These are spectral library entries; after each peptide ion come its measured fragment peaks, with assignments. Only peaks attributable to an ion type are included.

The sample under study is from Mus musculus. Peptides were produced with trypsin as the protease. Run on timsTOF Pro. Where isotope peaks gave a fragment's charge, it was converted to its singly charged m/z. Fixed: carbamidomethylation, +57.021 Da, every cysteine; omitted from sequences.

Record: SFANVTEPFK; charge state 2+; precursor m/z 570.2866
905.467|1.00 (y8)
621.320|0.52 (y5)
834.431|0.50 (y7)
391.230|0.39 (y3)
720.392|0.12 (y6)
207.111|0.09 (a2)
328.148|0.09 (internal TEP)
420.181|0.09 (b4)
620.295|0.08 (b6)
503.244|0.08 (y4-NH3)
219.110|0.07 (internal FA)
P(correct): 99%

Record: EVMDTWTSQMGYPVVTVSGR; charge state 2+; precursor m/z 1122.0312
814.479|1.00 (y8)
1034.560|0.32 (y10)
519.287|0.21 (y5)
618.357|0.18 (y6)
576.236|0.15 (b5)
558.220|0.14 (b5-H2O)
2014.945|0.14 (y18)
319.168|0.12 (y3)
1380.705|0.11 (y13)
863.365|0.10 (b7)
762.307|0.09 (b6)
1165.594|0.07 (y11)
1209.490|0.07 (b10)
475.178|0.06 (b4)
950.387|0.05 (b8)
977.536|0.05 (y9)
1191.484|0.05 (b10-H2O)
1078.442|0.04 (b9)
1061.442|0.04 (b9-NH3)
P(correct): 99%